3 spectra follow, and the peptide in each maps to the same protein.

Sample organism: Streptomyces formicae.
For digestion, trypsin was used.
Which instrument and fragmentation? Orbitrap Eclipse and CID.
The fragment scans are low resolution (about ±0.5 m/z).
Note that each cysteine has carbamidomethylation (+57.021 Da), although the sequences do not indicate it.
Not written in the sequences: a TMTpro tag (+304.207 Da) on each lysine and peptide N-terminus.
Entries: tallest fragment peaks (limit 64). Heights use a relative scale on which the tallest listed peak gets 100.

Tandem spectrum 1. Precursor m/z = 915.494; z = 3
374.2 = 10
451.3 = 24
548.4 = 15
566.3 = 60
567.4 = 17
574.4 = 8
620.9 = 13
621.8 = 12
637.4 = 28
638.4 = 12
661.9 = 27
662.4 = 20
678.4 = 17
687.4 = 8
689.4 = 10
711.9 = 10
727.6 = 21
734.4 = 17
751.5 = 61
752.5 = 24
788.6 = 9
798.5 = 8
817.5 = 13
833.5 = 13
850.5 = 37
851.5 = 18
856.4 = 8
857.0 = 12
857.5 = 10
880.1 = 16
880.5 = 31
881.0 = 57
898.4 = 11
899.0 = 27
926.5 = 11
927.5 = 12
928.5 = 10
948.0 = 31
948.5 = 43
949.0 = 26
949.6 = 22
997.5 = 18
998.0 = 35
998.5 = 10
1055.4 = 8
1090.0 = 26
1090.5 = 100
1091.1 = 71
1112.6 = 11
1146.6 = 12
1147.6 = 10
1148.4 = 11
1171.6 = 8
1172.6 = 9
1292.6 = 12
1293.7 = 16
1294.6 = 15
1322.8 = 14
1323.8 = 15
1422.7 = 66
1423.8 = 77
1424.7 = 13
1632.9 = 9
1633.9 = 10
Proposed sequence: LGVDVENDFEPIYVVNADK
Probability correct: 0.99
Close rivals: none
Explained peaks: 1090.5 [b17 2+] | 1422.7 [b10] | 751.5 [y4] | 566.3 [y2] | 948.5 [b14 2+] | 850.5 [y5] | 998.0 [b15 2+] | 637.4 [y3] | 661.9 [y9 2+] | 752.5 [y4 13C] | 451.3 [y1] | 949.6 [y6] | 851.5 [y5 13C] | 567.4 [y2 13C] | 734.4 [y4-NH3] | 1293.7 [b9] | 1294.6 [b9 13C] | 548.4 [y2-H2O] | 1322.8 [y9] | 833.5 [y5-NH3] | 638.4 [y3 13C] | 1146.6 [b8] | 898.4 [b13 2+] | 1112.6 [y7] | 1633.9 [b12 13C] | 857.5 [y12 2+] | 711.9 [b10 2+] | 689.4 [b4] | 1632.9 [b12] | 788.6 [b5] | 574.4 [b3]

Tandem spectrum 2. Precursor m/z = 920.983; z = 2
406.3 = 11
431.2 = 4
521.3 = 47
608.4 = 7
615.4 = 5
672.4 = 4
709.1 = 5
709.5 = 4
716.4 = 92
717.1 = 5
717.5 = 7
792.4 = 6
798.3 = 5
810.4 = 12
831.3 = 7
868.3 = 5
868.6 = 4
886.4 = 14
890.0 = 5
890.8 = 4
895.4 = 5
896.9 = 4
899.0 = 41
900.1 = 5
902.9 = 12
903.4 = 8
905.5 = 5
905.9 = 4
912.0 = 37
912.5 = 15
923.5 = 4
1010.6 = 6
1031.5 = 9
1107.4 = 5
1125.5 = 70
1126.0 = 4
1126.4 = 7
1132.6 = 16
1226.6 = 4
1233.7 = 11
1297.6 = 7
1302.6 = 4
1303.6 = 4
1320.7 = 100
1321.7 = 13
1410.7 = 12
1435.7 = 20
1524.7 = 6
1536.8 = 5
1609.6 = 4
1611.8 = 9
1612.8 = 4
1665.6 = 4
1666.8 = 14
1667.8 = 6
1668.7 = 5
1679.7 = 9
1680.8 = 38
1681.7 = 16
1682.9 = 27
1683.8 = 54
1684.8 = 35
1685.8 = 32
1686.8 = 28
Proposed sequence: TDSTTLSDTAINAAR
Probability correct: 0.99
Close rivals: none
Explained peaks: 1320.7 [y13] | 716.4 [y7] | 1125.5 [b8] | 521.3 [b2] | 912.0 [p-H2O 2+] | 1435.7 [y14] | 1132.6 [y11] | 1666.8 [b14] | 1321.7 [y13 13C] | 810.4 [b5] | 1410.7 [b11] | 406.3 [b1] | 1233.7 [y12] | 1031.5 [y10] | 608.4 [b3] | 1297.6 [b10] | 831.3 [y8] | 1010.6 [b7] | 1524.7 [b12] | 792.4 [b5-H2O] | 1667.8 [b14 13C] | 905.5 [b6-H2O] | 615.4 [y6] | 1226.6 [b9] | 709.5 [b4] | 431.2 [y4] | 1302.6 [y13-H2O] | 923.5 [b6]

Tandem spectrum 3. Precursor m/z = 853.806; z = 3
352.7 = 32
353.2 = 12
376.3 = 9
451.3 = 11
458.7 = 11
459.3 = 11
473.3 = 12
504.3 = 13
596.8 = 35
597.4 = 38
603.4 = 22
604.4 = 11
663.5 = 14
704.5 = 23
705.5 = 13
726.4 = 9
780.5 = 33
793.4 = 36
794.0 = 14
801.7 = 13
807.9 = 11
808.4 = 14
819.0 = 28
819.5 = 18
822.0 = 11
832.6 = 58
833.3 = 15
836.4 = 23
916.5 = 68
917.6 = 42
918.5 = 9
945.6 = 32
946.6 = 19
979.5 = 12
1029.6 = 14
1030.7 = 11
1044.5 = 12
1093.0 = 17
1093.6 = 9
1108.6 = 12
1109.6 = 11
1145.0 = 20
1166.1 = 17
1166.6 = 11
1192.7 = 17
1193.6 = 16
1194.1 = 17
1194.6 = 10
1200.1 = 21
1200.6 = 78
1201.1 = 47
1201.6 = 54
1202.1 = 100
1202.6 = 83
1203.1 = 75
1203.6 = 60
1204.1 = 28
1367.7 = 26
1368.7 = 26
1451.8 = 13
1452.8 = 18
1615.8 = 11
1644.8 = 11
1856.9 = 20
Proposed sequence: AQVTQLYGSDYLPDKPR
Probability correct: 0.99
Close rivals: none
Explained peaks: 916.5 [y5] | 832.6 [b5] | 917.6 [y5 13C] | 596.8 [y7 2+] | 352.7 [y3 2+ or b4 2+] | 945.6 [b6] | 1368.7 [b10 13C] | 1367.7 [b10] | 704.5 [y3 or b4] | 603.4 [b3] | 1145.0 [b15 2+] | 946.6 [b6 13C] | 819.5 [y4] | 1192.7 [y7] | 1093.0 [y16 2+] | 1029.6 [y6] | 808.4 [y11 2+] | 1451.8 [y10] | 504.3 [b2] | 1108.6 [b7] | 473.3 [b6 2+] | 979.5 [y14 2+] | 1030.7 [y6 13C] | 604.4 [b3 13C] | 1109.6 [b7 13C] | 458.7 [y5 2+] | 726.4 [y10 2+] | 376.3 [b1]

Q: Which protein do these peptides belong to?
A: DNA topoisomerase 1 (topA, A0A291QD26).

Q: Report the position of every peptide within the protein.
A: LGVDVENDFEPIYVVNADK (64-82), TDSTTLSDTAINAAR (336-350), AQVTQLYGSDYLPDKPR (351-367).

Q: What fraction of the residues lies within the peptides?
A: 51 of 947 amino acid residues (5%).